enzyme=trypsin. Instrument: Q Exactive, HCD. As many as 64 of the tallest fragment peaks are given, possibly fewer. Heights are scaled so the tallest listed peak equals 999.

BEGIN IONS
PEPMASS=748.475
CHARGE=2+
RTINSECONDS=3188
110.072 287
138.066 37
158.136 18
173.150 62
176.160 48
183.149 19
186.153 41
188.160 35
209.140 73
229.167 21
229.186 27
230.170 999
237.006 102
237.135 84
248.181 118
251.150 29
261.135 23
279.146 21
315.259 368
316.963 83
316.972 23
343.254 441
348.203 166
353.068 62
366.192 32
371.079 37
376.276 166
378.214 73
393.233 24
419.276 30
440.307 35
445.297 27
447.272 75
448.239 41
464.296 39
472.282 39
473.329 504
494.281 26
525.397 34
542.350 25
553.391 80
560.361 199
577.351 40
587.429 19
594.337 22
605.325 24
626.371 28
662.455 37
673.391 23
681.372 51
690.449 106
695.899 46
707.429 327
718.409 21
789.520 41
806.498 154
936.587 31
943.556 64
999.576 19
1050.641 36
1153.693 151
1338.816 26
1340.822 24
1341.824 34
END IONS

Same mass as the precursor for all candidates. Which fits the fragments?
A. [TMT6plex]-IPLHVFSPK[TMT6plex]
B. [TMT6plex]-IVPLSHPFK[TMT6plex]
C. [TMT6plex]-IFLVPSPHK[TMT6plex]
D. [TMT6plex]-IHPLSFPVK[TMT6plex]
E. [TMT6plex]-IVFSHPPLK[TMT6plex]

A

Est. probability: 99%
Explained peaks: 110.072 is imm. H; 209.140 is internal-HV-CO; 230.170 is whole tag; 237.135 is internal-HV; 251.150 is internal-LH; 315.259 is a1; 343.254 is b1; 348.203 is internal-PLH; 376.276 is y1; 440.307 is b2; 447.272 is internal-PLHV; 472.282 is y6++; 473.329 is y2; 525.397 is a3; 542.350 is y3-H2O; 553.391 is b3; 560.361 is y3; 577.351 is y8++; 594.337 is internal-PLHVF; 662.455 is a4; 681.372 is internal-PLHVFS; 690.449 is b4; 707.429 is y4; 789.520 is b5; 806.498 is y5; 936.587 is b6; 943.556 is y6; 1153.693 is y8